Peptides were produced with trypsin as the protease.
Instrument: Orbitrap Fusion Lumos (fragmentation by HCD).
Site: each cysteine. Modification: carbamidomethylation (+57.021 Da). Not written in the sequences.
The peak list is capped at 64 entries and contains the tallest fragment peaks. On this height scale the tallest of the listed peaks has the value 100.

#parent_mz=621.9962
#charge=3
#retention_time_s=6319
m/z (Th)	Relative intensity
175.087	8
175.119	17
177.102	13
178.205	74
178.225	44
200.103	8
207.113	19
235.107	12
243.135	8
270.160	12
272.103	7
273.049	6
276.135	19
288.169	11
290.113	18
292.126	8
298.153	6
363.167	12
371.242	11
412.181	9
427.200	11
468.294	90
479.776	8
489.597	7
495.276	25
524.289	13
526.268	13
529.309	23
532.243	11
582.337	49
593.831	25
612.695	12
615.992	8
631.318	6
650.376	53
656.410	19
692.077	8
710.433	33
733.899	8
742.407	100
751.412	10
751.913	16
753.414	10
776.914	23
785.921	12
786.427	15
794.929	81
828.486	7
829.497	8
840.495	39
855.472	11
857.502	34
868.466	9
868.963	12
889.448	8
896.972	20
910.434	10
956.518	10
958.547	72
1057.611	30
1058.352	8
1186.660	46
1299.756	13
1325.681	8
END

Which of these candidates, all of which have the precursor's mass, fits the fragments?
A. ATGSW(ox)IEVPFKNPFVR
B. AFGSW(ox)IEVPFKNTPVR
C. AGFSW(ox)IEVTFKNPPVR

Answer: C, AGFSW(ox)IEVTFKNPPVR. Matched b and y ions: 2 for A, 15 for B and 20 for C.

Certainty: highly likely, 90%
Assignments: y12-H2O++ 742.407, y4 468.294, y13++ 794.929, y8 958.547, y11++ 650.376, y5 582.337, y10 1186.660, y7 857.502, y6 710.433, y9 1057.611, y10++ 593.831, y9++ 529.309, y15++ 896.972, int. FS-CO 207.113, b3 276.135, int. SW(ox) 290.113, y1 175.119, y12++ M+1 751.913, y13-H2O++ M+1 786.427, y11 1299.756, int. FS 235.107, b4 363.167, y13-H2O++ 785.921, y14++ M+1 868.963, y3 371.242, int. SW(ox)IE 532.243, y12++ 751.412, y14++ 868.466, y8++ 479.776, precursor-H2O+++ 615.992, int. IE 243.135, int. SW(ox)-H2O 272.103